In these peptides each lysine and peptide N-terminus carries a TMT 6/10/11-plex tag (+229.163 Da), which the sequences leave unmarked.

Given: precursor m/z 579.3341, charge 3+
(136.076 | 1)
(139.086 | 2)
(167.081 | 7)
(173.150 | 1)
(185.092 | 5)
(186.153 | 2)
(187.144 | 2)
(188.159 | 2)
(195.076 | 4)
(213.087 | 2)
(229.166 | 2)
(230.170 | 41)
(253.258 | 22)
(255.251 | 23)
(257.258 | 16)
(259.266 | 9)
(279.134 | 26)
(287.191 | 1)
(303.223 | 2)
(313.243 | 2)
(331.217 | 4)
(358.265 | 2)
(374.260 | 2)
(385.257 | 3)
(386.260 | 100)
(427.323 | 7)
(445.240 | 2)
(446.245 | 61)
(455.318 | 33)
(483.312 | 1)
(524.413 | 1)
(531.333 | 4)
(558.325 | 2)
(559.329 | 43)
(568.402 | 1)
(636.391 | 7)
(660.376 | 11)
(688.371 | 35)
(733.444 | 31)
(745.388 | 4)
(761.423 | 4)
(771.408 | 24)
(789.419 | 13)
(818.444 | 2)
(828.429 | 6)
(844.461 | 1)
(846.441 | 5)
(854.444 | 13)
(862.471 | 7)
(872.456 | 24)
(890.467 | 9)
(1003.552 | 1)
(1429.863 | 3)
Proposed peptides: {"TDLETTLPKPY": "near certain"}
Mods: only the fixed ones | Precursor mass error: -0.3 ppm | Explained intensity: 61% | Cleavages seen: 9 of 10 | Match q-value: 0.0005 | Organism: Pisum sativum | Observed mass: 1734.980 Da | Termini: one end was not made by the enzyme | Order not shown by the fragments: P10-Y11
Interpreted peaks: 279.13 (y2 +PY), 636.39 (y3 +K), 733.44 (y4 +P), 331.22 (b1 +T), 446.25 (b2 +D), 559.33 (b3 +L), 688.37 (b4 +E), 789.42 (b5 +T), 890.47 (b6 +T), 1003.55 (b7 +L), 771.41 (b5-18), 872.46 (b6-18), 303.22 (a1), 531.33 (a3), 660.38 (a4), 761.42 (a5), 862.47 (a6), 427.32 (int PK-28), 455.32 (int PK), 568.40 (int LPK), 136.08 (imm. Y), 230.17 (whole tag)

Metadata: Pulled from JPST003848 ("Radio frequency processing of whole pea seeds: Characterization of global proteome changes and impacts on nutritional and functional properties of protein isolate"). Sample from Lathyrus oleraceus subsp. oleraceus. Recorded for this sample: material: seed protein isolate. Protease: trypsin. MS used: Q Exactive.